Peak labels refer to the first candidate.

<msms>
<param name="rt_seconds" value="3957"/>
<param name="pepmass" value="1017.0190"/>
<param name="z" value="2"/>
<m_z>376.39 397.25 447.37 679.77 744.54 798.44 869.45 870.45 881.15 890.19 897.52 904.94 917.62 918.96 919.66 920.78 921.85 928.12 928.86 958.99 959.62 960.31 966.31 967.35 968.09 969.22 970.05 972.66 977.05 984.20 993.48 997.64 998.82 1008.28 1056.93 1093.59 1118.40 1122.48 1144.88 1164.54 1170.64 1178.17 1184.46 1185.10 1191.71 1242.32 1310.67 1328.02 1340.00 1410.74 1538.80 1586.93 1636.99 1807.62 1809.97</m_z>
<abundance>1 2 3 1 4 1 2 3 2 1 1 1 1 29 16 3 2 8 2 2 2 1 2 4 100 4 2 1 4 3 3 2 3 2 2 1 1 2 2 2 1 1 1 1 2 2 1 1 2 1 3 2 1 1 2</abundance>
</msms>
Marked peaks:
968.09 → prec-H3PO4++
744.54 → y5
447.37 → y2
1538.80 → y11-H3PO4
1008.28 → prec-H2O++
1191.71 → b7-H3PO4
Interpretation: [TMT6plex]-S[Phospho]PAEAK[TMT6plex]S[Phospho]PAEAK[TMT6plex]
Estimated confidence: 0.99
PTMs: a TMT 6/10/11-plex tag on the N-terminus, phosphorylation on S1, a TMT 6/10/11-plex tag on K6, phosphorylation on S7 and a TMT 6/10/11-plex tag on K12
Molecular formula: C74[13C]12H146N17[15N]3O31P2
Error: -0.8 ppm
Share of listed intensity explained: 45%
Backbone bonds with an ion: 2 of 11
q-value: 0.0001
Source protein: Neurofilament heavy polypeptide (Nefh, P19246)
Organism: Mus musculus
Residues the ladder does not order: S1-S7, P8-E10, A11-K12

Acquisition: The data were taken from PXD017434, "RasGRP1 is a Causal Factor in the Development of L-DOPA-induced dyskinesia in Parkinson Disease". Sample organism: Mus musculus. Digestion was done with trypsin. Mass spectrometer: Orbitrap Fusion. Fragmentation method: CID. The fragment scans are low resolution (about ±0.5 m/z).